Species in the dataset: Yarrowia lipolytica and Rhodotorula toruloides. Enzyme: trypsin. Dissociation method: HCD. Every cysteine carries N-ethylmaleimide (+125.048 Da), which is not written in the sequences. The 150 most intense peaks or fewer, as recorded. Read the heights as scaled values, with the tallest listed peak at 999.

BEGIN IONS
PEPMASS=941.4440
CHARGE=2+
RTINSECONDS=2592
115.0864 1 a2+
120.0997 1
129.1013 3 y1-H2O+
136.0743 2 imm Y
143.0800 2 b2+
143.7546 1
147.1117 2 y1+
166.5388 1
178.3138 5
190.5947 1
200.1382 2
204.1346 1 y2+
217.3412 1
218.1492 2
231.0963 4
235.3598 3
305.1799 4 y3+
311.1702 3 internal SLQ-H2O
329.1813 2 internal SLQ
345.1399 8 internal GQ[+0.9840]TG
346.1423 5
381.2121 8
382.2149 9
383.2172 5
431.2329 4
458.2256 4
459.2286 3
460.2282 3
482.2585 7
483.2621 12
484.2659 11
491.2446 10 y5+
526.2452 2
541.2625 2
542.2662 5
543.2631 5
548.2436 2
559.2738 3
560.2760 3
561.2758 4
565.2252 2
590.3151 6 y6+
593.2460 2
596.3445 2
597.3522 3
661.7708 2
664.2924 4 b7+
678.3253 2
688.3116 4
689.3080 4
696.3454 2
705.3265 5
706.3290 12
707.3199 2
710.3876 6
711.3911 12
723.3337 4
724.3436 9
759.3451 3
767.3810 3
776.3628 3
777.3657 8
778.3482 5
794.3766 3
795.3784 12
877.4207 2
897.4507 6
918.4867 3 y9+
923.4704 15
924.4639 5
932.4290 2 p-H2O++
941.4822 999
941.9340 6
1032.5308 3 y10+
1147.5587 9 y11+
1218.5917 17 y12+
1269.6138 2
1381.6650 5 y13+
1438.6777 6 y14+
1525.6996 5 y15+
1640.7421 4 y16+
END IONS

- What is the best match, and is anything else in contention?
  AAVDSGYADNSLQVGQ[+0.9840]TGK, 98%

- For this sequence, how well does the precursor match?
  We calculate m/z 941.4449, so the error is -0.9 ppm.

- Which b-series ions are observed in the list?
  b2 and b7.

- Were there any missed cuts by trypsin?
  Missed cleavages: none.